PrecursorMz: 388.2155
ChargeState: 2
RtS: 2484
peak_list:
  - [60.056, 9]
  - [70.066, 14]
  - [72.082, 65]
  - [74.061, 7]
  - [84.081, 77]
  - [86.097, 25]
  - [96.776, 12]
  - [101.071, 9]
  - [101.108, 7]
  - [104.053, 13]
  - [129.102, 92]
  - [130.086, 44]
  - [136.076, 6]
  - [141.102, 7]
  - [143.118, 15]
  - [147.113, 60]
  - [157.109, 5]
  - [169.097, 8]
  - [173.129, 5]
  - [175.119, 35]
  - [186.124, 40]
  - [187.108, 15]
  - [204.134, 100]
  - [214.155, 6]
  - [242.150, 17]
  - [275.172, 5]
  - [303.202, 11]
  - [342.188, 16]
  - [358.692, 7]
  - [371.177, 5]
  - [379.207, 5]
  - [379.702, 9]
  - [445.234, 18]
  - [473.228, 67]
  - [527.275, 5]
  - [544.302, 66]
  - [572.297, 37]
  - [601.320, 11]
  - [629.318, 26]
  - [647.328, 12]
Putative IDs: {"RGAGMVGK": "98%"}
Formula: C31H58N12O9S
Theoretical neutral mass: 774.4170 Da
Explained intensity: 79%
Backbone bonds with an ion: 4 of 7
Cleavage: one end was not made by the enzyme
Order not fixed by the main ion series: R1-G4
Fragment matches:
ion	m/z
Imm-V	72.082
Imm-K-NH3	84.081
Imm-K	101.108
Imm-M	104.053
y1-H2O	129.102
y1-NH3	130.086
y1	147.113
y2-H2O	186.124
y2-NH3	187.108
y2	204.134
y3	303.202
b4	342.188
precursor-H2O++	379.207
precursor-NH3++	379.702
a5	445.234
b5	473.228
a6	544.302
b6	572.297
a7	601.320
b7	629.318

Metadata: Sample details: organism: Synechococcus; treatment: cyanophage infection. The digest was prepared with trypsin. Instrument used: Q Exactive. Fragmentation used: HCD.